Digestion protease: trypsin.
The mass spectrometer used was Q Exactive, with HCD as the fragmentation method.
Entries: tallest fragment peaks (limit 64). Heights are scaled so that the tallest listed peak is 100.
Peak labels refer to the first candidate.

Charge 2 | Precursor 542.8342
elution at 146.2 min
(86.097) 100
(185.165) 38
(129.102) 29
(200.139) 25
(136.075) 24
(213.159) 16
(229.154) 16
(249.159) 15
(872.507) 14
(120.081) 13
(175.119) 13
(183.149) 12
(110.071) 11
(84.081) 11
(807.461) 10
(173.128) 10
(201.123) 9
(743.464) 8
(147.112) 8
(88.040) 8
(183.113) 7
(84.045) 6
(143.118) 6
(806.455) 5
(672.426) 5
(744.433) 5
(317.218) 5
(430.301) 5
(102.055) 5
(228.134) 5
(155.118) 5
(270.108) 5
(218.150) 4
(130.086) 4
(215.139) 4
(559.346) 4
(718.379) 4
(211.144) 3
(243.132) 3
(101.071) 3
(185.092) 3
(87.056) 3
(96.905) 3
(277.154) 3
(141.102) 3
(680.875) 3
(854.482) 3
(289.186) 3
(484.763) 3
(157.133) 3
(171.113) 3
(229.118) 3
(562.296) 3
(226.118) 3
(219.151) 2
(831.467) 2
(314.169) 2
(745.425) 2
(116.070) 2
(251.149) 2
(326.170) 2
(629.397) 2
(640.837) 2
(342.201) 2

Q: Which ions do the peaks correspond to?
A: E-H2O immonium = 84.045, K-NH3 immonium = 84.081, L/I immonium = 86.097, E immonium = 102.055, y1-H2O+ = 129.102, y1-NH3+ = 130.086, internal-LG-CO = 143.118, y1+ = 147.112, internal-LG = 171.113, a2+ = 185.165, b2+ = 213.159, internal-LE-CO = 215.139, internal-LE = 243.132, internal-LEA = 314.169, y3+ = 317.218, b3+ = 342.201, y4+ = 430.301, y5+ = 559.346, y6+ = 672.426, y7+ = 743.464, b8-H2O+ = 807.461, y8+ = 872.507

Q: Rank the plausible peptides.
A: VLEAIELGLK
Confidence: very strong, 99%

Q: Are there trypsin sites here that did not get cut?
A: Zero missed sites.

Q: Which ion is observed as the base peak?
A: m/z 86.097 corresponds to L/I immonium, i.e. the immonium ion of leucine or isoleucine.

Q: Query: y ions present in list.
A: y1, y3, y4, y5, y6, y7 and y8.